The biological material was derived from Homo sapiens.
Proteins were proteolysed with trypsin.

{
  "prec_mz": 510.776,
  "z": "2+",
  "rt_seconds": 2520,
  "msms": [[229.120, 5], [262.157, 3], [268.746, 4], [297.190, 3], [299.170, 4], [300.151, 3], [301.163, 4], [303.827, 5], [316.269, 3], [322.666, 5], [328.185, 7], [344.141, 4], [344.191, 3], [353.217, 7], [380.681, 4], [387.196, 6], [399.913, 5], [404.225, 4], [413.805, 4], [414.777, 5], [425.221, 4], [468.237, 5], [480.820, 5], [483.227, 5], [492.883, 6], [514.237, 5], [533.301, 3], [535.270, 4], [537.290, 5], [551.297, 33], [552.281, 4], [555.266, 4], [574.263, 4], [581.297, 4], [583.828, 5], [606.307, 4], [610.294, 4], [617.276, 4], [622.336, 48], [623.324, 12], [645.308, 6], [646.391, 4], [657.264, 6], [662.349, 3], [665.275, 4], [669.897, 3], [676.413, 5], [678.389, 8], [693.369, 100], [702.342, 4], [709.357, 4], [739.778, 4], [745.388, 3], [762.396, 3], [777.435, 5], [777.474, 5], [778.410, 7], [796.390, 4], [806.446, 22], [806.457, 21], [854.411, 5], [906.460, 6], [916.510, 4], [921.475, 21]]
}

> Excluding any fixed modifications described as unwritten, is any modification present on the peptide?
No.

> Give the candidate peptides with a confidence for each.
1. VDLAAFQTR (very strong)

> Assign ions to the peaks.
693.369 = y6; 622.336 = y5; 551.297 = y4; 921.475 = y8; 806.457 = y7; 328.185 = b3; 387.196 = y3-NH3; 229.120 = DL internal; 404.225 = y3; 745.388 = b7

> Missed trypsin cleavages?
None.

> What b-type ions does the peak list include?
b3 and b7.

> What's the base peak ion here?
The m/z 693.369 peak is y6, meaning the last 6 residues (AAFQTR), charge 1+.

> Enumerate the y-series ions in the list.
y3, y4, y5, y6, y7 and y8.